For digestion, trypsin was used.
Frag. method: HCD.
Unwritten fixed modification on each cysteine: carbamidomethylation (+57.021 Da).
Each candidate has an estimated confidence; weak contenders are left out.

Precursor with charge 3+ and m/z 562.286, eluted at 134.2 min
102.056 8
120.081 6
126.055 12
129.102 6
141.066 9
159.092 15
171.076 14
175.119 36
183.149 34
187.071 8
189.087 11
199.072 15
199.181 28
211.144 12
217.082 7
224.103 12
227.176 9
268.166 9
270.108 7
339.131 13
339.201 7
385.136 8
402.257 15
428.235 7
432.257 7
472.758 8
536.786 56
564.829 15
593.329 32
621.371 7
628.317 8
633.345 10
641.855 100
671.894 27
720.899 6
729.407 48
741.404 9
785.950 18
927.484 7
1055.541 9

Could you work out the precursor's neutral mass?
That works out to 1683.836 Da: (m/z − 1.00728) × 3.

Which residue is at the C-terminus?
R (arginine).

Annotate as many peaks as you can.
175.119 → y1 +R
402.257 → y3 +AR
472.758 → y7++
536.786 → y9++ +GA
593.329 → y10++ +L
641.855 → y11++ +P
217.082 → b2 +ES
628.317 → y5-NH3
741.404 → y6-NH3
927.484 → y7-NH3
1055.541 → y9-NH3
633.345 → y11-NH3++
199.072 → b2-H2O
270.108 → b3-H2O
385.136 → b4-H2O
102.056 → a1
189.087 → a2
183.149 → internal-PL-CO
187.071 → internal-AD
211.144 → internal-PL
268.166 → internal-PLG
339.201 → internal-PLGA
159.092 → imm(W)

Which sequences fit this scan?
{"ESADPLGAWLQDARR": "99%"}